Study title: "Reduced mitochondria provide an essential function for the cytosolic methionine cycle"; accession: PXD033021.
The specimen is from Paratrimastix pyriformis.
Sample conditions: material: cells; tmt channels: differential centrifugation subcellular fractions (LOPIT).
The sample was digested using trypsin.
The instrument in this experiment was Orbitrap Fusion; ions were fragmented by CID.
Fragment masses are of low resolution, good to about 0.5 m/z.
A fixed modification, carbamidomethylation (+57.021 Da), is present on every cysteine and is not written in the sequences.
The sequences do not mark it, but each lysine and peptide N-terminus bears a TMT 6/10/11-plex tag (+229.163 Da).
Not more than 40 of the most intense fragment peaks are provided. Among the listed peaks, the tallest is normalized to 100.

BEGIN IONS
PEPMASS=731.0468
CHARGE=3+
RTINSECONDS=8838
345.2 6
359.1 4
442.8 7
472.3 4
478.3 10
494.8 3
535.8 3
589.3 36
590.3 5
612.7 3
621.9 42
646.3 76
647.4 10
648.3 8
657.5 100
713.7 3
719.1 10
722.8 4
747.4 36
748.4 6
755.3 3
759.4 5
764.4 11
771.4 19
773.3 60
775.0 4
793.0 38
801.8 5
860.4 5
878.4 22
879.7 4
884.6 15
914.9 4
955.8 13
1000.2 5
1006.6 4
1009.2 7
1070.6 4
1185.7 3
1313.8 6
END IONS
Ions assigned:
m/z 345.2: y3
m/z 589.3: y5
m/z 646.3: y6
m/z 747.4: y7
m/z 878.4: y8
m/z 1006.6: y10
m/z 359.1: b1
m/z 472.3: b2
m/z 771.4: b5
m/z 884.6: b6
m/z 955.8: b7
m/z 478.3: b7(2+)
m/z 1070.6: b8
m/z 1185.7: b9
m/z 621.9: b10(2+)
m/z 1313.8: b11
m/z 657.5: b11(2+)
m/z 722.8: b12(2+)
m/z 773.3: b13(2+)
m/z 1009.2: b18(2+)
m/z 494.8: y10-H2O(2+)
m/z 612.7: b10-H2O(2+)
m/z 764.4: b13-H2O(2+)
m/z 793.0: b14-H2O(2+)
m/z 914.9: b16-H2O(2+)
m/z 1000.2: b18-H2O(2+)
m/z 590.3: y5+i
m/z 647.4: y6+i
m/z 748.4: y7+i
Candidate: EIEGLLADDGAMTGPFGLR
Est. probability: 99%
Could also be: none close
Monoisotopic mass: 2190.1194 Da; Intensity explained: 91%; Bond coverage: 14 of 18; Source protein: Nitroreductase family protein (PAPYR_8698, A0ABQ8UDK8); Residues: 119-137; Measured neutral mass: 2190.119 Da; Order taken from the database: E3-L5, P15-F16, G17-L18